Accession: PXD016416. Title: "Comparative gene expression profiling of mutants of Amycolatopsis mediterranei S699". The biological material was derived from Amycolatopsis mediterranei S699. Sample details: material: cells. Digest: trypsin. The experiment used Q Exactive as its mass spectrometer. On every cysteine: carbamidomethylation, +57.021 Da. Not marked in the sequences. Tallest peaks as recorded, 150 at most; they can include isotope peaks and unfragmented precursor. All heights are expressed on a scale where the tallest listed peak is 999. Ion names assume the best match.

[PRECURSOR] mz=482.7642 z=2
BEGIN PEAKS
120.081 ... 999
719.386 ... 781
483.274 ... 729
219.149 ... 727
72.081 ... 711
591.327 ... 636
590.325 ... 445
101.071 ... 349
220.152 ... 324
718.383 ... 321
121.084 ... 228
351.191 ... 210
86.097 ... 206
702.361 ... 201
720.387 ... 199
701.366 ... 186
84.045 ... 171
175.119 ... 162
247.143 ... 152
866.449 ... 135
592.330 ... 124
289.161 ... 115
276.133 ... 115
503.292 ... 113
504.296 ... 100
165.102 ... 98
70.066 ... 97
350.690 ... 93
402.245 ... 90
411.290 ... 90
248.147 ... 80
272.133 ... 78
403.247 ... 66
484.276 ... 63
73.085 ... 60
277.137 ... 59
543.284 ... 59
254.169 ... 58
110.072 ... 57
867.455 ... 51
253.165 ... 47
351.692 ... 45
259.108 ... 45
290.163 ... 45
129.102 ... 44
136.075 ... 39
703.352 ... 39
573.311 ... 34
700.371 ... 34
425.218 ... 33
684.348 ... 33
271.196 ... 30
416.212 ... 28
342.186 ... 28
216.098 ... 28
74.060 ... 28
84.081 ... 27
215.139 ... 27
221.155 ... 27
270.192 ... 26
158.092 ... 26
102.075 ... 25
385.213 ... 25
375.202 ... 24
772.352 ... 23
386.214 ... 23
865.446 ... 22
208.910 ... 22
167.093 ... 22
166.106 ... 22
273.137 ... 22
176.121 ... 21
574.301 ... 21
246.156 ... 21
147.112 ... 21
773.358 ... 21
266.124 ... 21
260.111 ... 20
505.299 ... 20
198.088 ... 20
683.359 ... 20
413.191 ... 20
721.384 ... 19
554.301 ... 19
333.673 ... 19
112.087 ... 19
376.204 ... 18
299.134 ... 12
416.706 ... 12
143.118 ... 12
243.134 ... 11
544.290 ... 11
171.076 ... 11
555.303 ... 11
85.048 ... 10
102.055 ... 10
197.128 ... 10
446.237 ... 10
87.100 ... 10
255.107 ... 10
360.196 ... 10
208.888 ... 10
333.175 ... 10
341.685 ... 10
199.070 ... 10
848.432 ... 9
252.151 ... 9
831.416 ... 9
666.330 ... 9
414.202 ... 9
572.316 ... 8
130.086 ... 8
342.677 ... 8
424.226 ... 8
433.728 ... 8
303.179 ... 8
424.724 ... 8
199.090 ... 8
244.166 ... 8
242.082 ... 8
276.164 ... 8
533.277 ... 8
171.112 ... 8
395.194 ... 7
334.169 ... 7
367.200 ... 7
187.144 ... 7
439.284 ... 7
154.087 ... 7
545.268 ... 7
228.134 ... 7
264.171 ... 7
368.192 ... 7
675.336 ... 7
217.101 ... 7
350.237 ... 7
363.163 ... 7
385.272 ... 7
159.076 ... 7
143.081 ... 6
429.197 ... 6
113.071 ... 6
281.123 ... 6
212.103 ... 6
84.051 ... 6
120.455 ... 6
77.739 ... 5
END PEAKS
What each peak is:
72.081 → imm. V
73.085 → imm. V 13C
74.060 → imm. T
84.045 → imm. Q-NH3
85.048 → imm. Q-NH3 13C
86.097 → imm. L/I
87.100 → imm. L/I 13C
101.071 → imm. Q
102.075 → imm. Q 13C
112.087 → imm. R-NH3
120.081 → imm. F
121.084 → imm. F 13C
158.092 → y1-NH3
175.119 → y1
176.121 → y1 13C
187.144 → int TI-CO
197.128 → int TI-H2O
198.088 → int QS-H2O
215.139 → int TI
216.098 → int QS
217.101 → int QS 13C
219.149 → a2
228.134 → int IN
247.143 → b2
252.151 → y4²⁺
272.133 → y2-NH3
273.137 → y2-NH3 13C
276.133 → int FQ
289.161 → y2
290.163 → y2 13C
350.690 → y6-H2O²⁺
363.163 → int FQS
375.202 → b3
402.245 → y3
416.212 → int STIN
424.226 → y7-H2O²⁺
424.724 → y7-H2O²⁺ 13C
503.292 → y4
545.268 → b5-H2O
572.316 → y5-H2O
590.325 → y5
700.371 → y6-H2O
718.383 → y6
848.432 → y7-NH3
865.446 → y7
Proposed sequence: VFQSTINR [99%]
PTMs: none
Calculated monoisotopic mass: 963.5138 Da
Precursor mass error: +0.1 ppm
Share of listed intensity explained: 50%
Bond coverage: 7 of 7
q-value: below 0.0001
Protein: LmbE family protein (RAM_03225, A0A9R0NR70)
Residues: 153-160
Taxon: Amycolatopsis mediterranei
Observed mass: 963.514 Da
Order not shown by the fragments: none